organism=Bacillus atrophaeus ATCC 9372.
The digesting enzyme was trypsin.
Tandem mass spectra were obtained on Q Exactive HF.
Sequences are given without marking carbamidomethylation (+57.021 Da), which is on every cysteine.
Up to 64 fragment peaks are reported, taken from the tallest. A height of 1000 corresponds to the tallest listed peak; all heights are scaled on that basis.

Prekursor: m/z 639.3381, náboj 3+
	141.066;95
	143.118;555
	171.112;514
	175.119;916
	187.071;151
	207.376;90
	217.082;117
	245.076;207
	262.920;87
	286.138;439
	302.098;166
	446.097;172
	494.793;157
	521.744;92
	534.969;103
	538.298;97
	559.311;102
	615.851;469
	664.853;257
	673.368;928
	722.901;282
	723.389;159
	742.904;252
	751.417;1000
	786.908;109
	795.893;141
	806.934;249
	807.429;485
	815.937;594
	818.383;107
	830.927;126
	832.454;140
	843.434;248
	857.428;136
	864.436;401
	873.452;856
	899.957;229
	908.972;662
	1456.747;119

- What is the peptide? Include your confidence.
  VADEGVDLEYGARPLRR
P(correct): 99%

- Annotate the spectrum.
  143.12 (a2) | 171.11 (b2) | 175.12 (y1) | 187.07 (int(AD)) | 217.08 (int(DE-CO)) | 245.08 (int(DE)) | 286.14 (b3) | 302.10 (int(DEG)) | 494.79 (y8++) | 559.31 (y9++) | 615.85 (y10++) | 664.85 (y11-NH3++) | 673.37 (y11++) | 722.90 (y12++) | 742.90 (y13-NH3++) | 751.42 (y13++) | 806.93 (y14-H2O++) | 807.43 (y14-NH3++) | 815.94 (y14++) | 864.44 (y15-H2O++) | 873.45 (y15++) | 899.96 (y16-H2O++) | 908.97 (y16++)

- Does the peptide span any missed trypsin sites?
  1, on the C-terminal side of R16.

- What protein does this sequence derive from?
  ClpC (BATR1942_19040, A0ABN3ZFB9), residues 751 to 767.

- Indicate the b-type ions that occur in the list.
  b2 and b3.

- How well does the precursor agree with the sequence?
  Calc. m/z 639.3377, error +0.7 ppm.